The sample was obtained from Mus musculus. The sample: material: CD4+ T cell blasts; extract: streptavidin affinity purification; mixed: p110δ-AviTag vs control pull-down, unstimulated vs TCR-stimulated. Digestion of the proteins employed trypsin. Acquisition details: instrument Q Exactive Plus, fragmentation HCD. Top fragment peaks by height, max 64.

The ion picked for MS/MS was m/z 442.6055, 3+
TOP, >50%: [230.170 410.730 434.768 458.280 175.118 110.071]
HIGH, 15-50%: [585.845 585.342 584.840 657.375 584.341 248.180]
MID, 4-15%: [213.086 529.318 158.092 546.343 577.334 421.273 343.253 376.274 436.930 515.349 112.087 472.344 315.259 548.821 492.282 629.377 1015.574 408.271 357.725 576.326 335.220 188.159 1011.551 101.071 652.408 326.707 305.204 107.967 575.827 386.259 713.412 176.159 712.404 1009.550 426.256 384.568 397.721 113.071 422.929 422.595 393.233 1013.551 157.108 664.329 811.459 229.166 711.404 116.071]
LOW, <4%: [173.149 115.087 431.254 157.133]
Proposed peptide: [+229.1629]-IDAQHK[+229.1629]R (99%)
Chemical formula: C52[13C]8H102N16[15N]2O15 | Mass error: -2.6 ppm | Explained intensity: 53% | Bonds covered: 6 of 6 | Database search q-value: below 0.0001 | From protein: Propionyl-CoA carboxylase beta chain, mitochondrial (Pccb, Q99MN9) | Position in protein: 57-63 | Taxon: Mus musculus | Precursor neutral mass: 1324.795 Da
Marked peaks: {"101.071": "imm. Q", "110.071": "imm. H", "112.087": "imm. R-NH3", "157.108": "y1-H2O+", "158.092": "y1-NH3+", "175.118": "y1+", "230.170": "cleaved tag", "315.259": "a1+", "326.707": "y3-NH3++", "335.220": "y3++", "343.253": "b1+", "397.721": "b5++", "426.256": "y5-NH3++", "434.768": "y5++", "436.930": "precursor-NH3+++", "458.280": "b2+", "492.282": "y6++", "515.349": "y2-NH3+", "529.318": "b3+", "629.377": "a4+", "652.408": "y3-NH3+", "657.375": "b4+"}